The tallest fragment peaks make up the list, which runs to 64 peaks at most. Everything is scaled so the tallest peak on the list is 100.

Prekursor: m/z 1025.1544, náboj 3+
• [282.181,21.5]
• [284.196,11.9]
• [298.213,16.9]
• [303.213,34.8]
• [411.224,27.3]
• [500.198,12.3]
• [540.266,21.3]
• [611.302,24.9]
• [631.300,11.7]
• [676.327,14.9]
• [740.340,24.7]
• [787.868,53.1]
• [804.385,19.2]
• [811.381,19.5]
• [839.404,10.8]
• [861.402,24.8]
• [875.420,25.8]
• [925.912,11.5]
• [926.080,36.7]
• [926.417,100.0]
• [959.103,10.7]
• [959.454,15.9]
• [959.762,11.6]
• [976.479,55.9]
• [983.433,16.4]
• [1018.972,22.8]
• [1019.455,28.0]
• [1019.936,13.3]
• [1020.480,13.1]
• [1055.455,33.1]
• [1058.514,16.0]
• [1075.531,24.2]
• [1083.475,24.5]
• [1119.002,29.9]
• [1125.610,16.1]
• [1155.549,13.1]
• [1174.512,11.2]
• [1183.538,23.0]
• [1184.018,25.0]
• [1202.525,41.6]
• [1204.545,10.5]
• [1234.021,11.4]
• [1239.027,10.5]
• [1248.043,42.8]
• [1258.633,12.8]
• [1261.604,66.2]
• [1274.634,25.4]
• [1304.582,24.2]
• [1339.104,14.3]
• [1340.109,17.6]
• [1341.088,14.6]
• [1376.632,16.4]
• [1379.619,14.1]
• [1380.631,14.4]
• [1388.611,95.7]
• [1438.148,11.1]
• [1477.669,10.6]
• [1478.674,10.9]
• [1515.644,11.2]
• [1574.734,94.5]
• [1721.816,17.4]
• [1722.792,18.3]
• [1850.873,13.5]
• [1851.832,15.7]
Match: VVVPAIEEAEADEFPTDGEVTAQEEDRK
Confidence: confident
Modifications: none
Formula: C131H205N33O52
Precursor error: +0.1 ppm
Explained intensity: 66%
Backbone bonds with an ion: 22 of 27
Protein: Pescadillo homolog (Pes1, Q9EQ61)
Protein's organism: Mus musculus
Precursor neutral mass: 3072.441 Da
Residues whose order the peaks leave open: G18-E19, E24-D26, R27-K28
Marked peaks: 282.181 [int. PAI], 298.213 [b3], 303.213 [y2], 411.224 [int. PAIE], 500.198 [int. PTDGE], 540.266 [int. PAIEE], 611.302 [int. PAIEEA], 631.300 [y11++], 676.327 [y5], 787.868 [y14++], 804.385 [y6], 861.402 [y15++], 875.420 [y7], 925.912 [y16++], 959.103 [y26+++], 959.454 [y8-NH3], 976.479 [y8], 983.433 [y17++], 1018.972 [y18++], 1058.514 [y9-NH3], 1075.531 [y9], 1083.475 [y19++], 1119.002 [y20++], 1174.512 [y21-H2O++], 1183.538 [y21++], 1239.027 [y22-H2O++], 1248.043 [y22++], 1261.604 [y11], 1304.582 [y23++], 1340.109 [y24++], 1376.632 [y12], 1379.619 [y25-H2O++], 1388.611 [y25++], 1438.148 [y26++], 1477.669 [y13], 1478.674 [y27-H2O++], 1574.734 [y14], 1721.816 [y15], 1850.873 [y16], 1851.832 [b18-H2O]

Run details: The biological source of the sample is Mus musculus. The study asks which proteins bind ARAF in NRAS-mutated mouse melanoma cells. Endogenous ARAF was immunoprecipitated from ARAF-only cells (BRAF and CRAF double knockout, 5 replicates) and from control cells with shRNA knockdown of ARAF (4 replicates). The immune complexes were compared by label-free quantitative LC-MS/MS. The sample: strain: NRAS-mutated mouse melanoma cells; material: cultured melanoma cells; medium: HAM F-12 with 10% fetal bovine serum; extract: anti-ARAF immunoprecipitation, on-bead tryptic digest. enzyme=trypsin. Instrument: Q Exactive HF-X; fragmentation: HCD.